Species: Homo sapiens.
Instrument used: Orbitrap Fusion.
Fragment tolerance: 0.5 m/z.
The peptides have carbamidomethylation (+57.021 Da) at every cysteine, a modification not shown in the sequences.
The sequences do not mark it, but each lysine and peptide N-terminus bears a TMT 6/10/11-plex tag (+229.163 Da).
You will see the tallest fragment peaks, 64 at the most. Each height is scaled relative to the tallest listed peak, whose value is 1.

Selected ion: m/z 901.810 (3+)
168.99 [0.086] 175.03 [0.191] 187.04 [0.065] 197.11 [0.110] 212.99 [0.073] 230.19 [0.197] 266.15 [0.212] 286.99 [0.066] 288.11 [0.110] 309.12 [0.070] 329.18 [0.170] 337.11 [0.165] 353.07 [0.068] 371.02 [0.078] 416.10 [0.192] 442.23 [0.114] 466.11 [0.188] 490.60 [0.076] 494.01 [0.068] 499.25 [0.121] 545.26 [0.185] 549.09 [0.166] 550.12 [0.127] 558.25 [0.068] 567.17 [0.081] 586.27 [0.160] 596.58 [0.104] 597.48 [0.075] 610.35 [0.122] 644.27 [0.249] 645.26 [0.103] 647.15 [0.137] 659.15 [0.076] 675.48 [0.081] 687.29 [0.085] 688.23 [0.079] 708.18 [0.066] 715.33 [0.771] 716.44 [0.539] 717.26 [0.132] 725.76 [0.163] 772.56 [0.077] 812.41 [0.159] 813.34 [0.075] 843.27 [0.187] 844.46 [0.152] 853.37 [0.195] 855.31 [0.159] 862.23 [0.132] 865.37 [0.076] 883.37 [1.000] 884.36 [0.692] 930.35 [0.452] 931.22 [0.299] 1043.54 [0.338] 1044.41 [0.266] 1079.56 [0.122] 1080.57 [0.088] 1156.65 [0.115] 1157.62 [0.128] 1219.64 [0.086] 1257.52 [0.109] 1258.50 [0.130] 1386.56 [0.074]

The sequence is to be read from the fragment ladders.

The precursor, m/z 901.810 with charge state 3+, has neutral mass 2702.408 Da.

Take water plus a proton (19.018) as the start and read the y series from the C-terminus:
y1 175.03: +156.01 = R
y2 288.11: +113.08 = L/I
y3 416.10: +127.99 = Q
y4 545.26: +129.16 = E
y5 644.27: +99.01 = V
y7 843.27: +199.00 = a gap consistent with A + Q
y8 930.35: +87.08 = S
y9 1043.54: +113.19 = L/I
y10 1156.65: +113.11 = L/I
y11 1257.52: +100.87 = T
y12 1386.56: +129.04 = E
From the end of the y ladder to the whole peptide (MH+): 1316.86 = a gap, not read here

The b-ion series, read from the N-terminus, with a start of 1.007 (one proton):
b1 329.18: +328.17 = V with the terminal +229.16
b2 442.23: +113.05 = L/I
b3 499.25: +57.02 = G
b4 586.27: +87.02 = S
b6 812.41: +226.14 = a gap consistent with E + P, or L/I + L/I
b7 883.37: +70.96 = A
b9 1079.56: +196.19 = a gap consistent with P + V

Between the cleavages of b 1079.56 and y 1386.56, by the precursor mass: 238.30 = a gap consistent with H + T

The steps fix VLGS<226.14>A<196.19><238.30>ETLLS<199.00>VEQLR, where a mass stands for residues that they leave open. Mass does not tell L from I, so L stands for either.

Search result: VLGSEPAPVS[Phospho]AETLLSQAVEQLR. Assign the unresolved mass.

The gap of 226.14 is EP, calculated 226.095.
The gap of 196.19 is PV, calculated 196.121.
The gap of 238.30 is S[Phospho]A, calculated 238.035.
The gap of 199.00 is QA, calculated 199.096.
Peptide mass: 2702.409 Da (calculated).

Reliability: 0.95
Identified fragments:
mz,ion
175.03,y1
288.11,y2
329.18,b1
416.10,y3
442.23,b2
499.25,b3
545.26,y4
558.25,a4
586.27,b4
610.35,b11-H3PO4²⁺
644.27,y5
645.26,y5 M+1
659.15,b11²⁺
715.33,y6 or b5
725.76,b13-H3PO4²⁺
812.41,b6
843.27,y7
853.37,y15-H2O²⁺
862.23,y15²⁺ or y16-H3PO4²⁺
865.37,b7-H2O
883.37,b7
884.36,b7 M+1
930.35,y8
931.22,y8 M+1
1043.54,y9
1044.41,y9 M+1
1079.56,b9
1080.57,b9 M+1
1156.65,y10
1219.64,b11-H3PO4
1257.52,y11
1386.56,y12